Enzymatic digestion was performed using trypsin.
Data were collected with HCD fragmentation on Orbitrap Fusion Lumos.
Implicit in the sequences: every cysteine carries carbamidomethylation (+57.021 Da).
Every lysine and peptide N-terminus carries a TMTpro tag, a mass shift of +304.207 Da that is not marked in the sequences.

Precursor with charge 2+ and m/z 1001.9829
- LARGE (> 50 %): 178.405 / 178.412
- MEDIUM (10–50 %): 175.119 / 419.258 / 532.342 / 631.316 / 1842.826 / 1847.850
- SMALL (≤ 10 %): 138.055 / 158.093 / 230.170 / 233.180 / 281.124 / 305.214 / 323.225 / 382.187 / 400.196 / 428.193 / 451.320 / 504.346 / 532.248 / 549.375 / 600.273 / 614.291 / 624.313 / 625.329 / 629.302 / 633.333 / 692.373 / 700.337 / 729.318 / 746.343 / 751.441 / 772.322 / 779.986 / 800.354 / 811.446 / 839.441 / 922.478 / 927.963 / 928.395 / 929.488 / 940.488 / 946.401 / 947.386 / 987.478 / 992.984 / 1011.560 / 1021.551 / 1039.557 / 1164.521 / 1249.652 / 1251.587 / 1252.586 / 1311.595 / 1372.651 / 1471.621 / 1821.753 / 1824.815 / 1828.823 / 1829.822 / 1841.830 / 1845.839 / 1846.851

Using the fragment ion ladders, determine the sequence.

The precursor ion at m/z 1001.9829 carries charge 2+, so its neutral mass is 2001.951 Da.

y series, C-terminal residue first, counted from water plus a proton (19.018):
y1 175.119: +156.101 = R
y? 532.248: +357.129 = a stretch that the mass alone does not identify
y? 631.316: +99.068 = V
y? 746.343: +115.027 = D
y? 1164.521: +418.178 = a stretch that the mass alone does not identify
y? 1311.595: +147.074 = F
y? 1471.621: +160.026 = C(+57.02)
Whole peptide (MH+) minus the last y ion: 531.34 = tentatively A + R, or L/I + N, or Q + V, after taking off the terminal +304.21, order unknown

b series, N-terminal residue first, counted from a proton (1.007):
b1 419.258: +418.251 = N with the terminal +304.21
b2 532.342: +113.084 = L/I
b3 692.373: +160.031 = C(+57.02)
b4 839.441: +147.068 = F
b5 940.488: +101.047 = T
b6 1039.557: +99.069 = V
b? 1372.651: +333.094 = a stretch that the mass alone does not identify

Joining the ladders at b 1039.557 and y 746.343: 218.07 = tentatively A + M(+15.99), or M + S, order unknown

Together the steps give NLCFTV<gap 218.07>DV<gap 357.129>R, with each open stretch written as its mass. Each L may be isoleucine.

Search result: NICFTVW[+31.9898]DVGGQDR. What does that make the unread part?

- W[+31.9898]: calculated 218.069, observed 218.07
- GGQD: calculated 357.128, observed 357.129
The peptide's calculated mass is 2001.954 Da.

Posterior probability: 90%
Fragment assignments: [(631.316, "y6"), (419.258, "b1"), (532.342, "b2"), (175.119, "y1"), (940.488, "b5"), (947.386, "y8-NH3"), (692.373, "b3"), (946.401, "y8-H2O"), (839.441, "b4"), (504.346, "a2"), (305.214, "whole tag"), (1039.557, "b6"), (746.343, "y7"), (992.984, "precursor-H2O++"), (1011.560, "a6"), (1372.651, "b8"), (400.196, "y3-H2O"), (811.446, "a4"), (532.248, "y5"), (1164.521, "y10"), (1471.621, "y12"), (1021.551, "b6-H2O"), (922.478, "b5-H2O"), (1311.595, "y11"), (614.291, "y6-NH3"), (158.093, "y1-NH3"), (729.318, "y7-NH3")]